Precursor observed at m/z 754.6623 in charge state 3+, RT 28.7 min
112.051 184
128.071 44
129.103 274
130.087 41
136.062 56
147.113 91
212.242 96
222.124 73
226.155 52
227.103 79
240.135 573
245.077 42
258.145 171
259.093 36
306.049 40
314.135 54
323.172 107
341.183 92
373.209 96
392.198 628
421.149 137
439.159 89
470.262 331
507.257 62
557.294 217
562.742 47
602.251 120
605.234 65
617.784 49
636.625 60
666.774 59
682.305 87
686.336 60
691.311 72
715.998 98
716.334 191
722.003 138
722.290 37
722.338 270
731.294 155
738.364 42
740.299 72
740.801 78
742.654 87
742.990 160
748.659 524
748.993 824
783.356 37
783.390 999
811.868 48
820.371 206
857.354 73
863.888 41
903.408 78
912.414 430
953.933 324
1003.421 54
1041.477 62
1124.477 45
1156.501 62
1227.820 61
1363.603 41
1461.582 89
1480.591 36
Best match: EKT[Phospho]PSPKEEDEEPESPPEK (prob. 99%)
Precursor error: +1.2 ppm
Cleavages seen: 12 of 18
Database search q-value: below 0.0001
Stretches of unproven order: E1-K2, P6-E9, P17-E18
Fragment ions:
112.051 184 n/a
128.071 44 n/a
129.103 274 y1-H2O
130.087 41 y1-NH3
136.062 56 n/a
147.113 91 y1
212.242 96 n/a
222.124 73 n/a
226.155 52 internal PK
227.103 79 internal EP
240.135 573 b2-H2O
245.077 42 internal ED
258.145 171 b2
259.093 36 internal EE
306.049 40 n/a
314.135 54 internal PES
323.172 107 n/a
341.183 92 b3-H3PO4
373.209 96 y3
392.198 628 y7²⁺
421.149 137 b3-H2O
439.159 89 b3
470.262 331 y4
507.257 62 n/a
557.294 217 y5
562.742 47 n/a
602.251 120 b10-H2O²⁺
605.234 65 b5-H2O
617.784 49 n/a
636.625 60 n/a
666.774 59 b11-H2O²⁺
682.305 87 n/a
686.336 60 y6
691.311 72 b12-H3PO4²⁺
715.998 98 n/a
716.334 191 n/a
722.003 138 precursor-H3PO4³⁺
722.290 37 n/a
722.338 270 precursor-H3PO4³⁺ M+1
731.294 155 b12-H2O²⁺
738.364 42 n/a
740.299 72 b12²⁺
740.801 78 b12²⁺ M+1
742.654 87 n/a
742.990 160 n/a
748.659 524 precursor-H2O³⁺
748.993 824 precursor-NH3³⁺
783.356 37 n/a
783.390 999 y7
811.868 48 n/a
820.371 206 y14²⁺
857.354 73 n/a
863.888 41 y15²⁺
903.408 78 y16-H2O²⁺
912.414 430 n/a
953.933 324 y17-H3PO4²⁺
1003.421 54 n/a
1041.477 62 y9
1124.477 45 n/a
1156.501 62 y10
1227.820 61 n/a
1363.603 41 n/a
1461.582 89 b12-H2O
1480.591 36 n/a

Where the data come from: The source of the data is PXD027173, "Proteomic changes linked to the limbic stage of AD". Species of origin: Homo sapiens. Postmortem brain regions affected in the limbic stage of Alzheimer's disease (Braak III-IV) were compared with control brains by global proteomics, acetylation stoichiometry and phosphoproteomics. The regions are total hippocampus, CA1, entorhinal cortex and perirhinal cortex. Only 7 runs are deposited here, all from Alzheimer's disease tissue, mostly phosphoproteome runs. Sample conditions: material: brain tissue, entorhinal cortex; clinical group: Alzheimer's disease (Braak stage III-IV); extract: Fe(III)-IMAC phosphopeptide enrichment. For digestion, trypsin was used. For these measurements the instrument was Q Exactive HF and fragmentation was done by HCD.